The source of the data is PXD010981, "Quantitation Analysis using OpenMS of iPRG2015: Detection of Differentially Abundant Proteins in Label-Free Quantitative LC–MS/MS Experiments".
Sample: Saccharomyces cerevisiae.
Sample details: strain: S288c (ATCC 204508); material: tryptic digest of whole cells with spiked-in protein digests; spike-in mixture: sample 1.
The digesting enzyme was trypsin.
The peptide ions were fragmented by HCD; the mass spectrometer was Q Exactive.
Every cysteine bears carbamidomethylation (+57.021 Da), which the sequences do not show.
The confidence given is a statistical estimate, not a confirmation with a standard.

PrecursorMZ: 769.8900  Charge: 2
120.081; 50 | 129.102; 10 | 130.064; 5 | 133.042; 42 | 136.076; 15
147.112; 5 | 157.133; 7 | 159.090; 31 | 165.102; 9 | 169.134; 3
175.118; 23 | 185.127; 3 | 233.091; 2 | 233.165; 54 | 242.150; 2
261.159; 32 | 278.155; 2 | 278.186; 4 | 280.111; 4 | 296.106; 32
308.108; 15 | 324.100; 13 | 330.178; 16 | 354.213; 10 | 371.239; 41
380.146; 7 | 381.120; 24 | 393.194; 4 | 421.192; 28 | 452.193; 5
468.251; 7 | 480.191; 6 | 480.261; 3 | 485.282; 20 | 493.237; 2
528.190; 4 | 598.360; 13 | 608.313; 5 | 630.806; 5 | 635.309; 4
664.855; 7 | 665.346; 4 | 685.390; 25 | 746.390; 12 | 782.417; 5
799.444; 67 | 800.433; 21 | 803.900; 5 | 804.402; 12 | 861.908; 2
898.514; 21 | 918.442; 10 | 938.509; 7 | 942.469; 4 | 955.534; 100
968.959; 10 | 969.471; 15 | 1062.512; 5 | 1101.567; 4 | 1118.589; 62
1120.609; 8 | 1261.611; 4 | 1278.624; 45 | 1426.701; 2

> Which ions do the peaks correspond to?
175.118 → y1
371.239 → y3
485.282 → y4
598.360 → y5
685.390 → y6
799.444 → y7
898.514 → y8
955.534 → y9
1118.589 → y10
1278.624 → y11
261.159 → b2
421.192 → b3
354.213 → y3-NH3
468.251 → y4-NH3
782.417 → y7-NH3
938.509 → y9-NH3
1101.567 → y10-NH3
1261.611 → y11-NH3
630.806 → y11-H2O++
233.165 → a2
393.194 → a3
280.111 → int(FC-CO)
296.106 → int(CY-CO)
308.108 → int(FC)
324.100 → int(CY)
381.120 → int(CYG)
480.191 → int(CYGV)
528.190 → int(FCYG)
120.081 → immonium F
133.042 → immonium C(cam)
136.076 → immonium Y

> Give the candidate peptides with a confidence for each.
IFCYGVNSLNPVR 99%

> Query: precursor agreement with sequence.
The m/z calculates to 769.8928, so the error is -3.7 ppm.

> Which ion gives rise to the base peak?
m/z 955.534 is y9: the last 9 residues (GVNSLNPVR), charge 1+.